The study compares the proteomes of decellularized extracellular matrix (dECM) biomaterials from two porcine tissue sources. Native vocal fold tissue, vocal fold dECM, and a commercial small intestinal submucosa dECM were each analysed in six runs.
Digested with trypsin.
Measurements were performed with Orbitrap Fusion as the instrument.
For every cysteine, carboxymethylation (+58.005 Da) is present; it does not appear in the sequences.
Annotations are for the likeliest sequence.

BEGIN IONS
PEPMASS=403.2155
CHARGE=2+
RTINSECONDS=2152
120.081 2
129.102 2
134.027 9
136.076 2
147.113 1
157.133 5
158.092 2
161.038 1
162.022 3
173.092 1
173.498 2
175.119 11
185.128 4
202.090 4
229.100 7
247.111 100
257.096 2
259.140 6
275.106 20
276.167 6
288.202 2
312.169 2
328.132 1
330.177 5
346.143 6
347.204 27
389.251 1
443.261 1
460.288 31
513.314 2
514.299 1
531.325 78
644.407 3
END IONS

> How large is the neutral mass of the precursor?
The calculation (m/z − 1.00728) × 2 returns 804.416 Da.

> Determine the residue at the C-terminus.
Residue: arginine (R).

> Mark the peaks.
y1	175.119
y2	276.167
y3	347.204
y4	460.288
y5	531.325
y6	644.407
b2	275.106
b3	346.143
y1-NH3	158.092
y2-NH3	259.140
y3-NH3	330.177
y4-NH3	443.261
y5-H2O	513.314
y5-NH3	514.299
b2-H2O	257.096
b3-H2O	328.132
a1	134.027
a2	247.111
int. LA-CO	157.133
int. AT	173.092
int. LA	185.128

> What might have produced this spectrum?
1) CLALATR (secure, 99%)

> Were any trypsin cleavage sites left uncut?
Zero missed sites.

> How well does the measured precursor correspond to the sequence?
The m/z should be 403.2155 in theory, so the error is +0.1 ppm.

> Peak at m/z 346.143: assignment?
For m/z 346.143, the assignment is b3: the first 3 residues (CLA), charge 1+.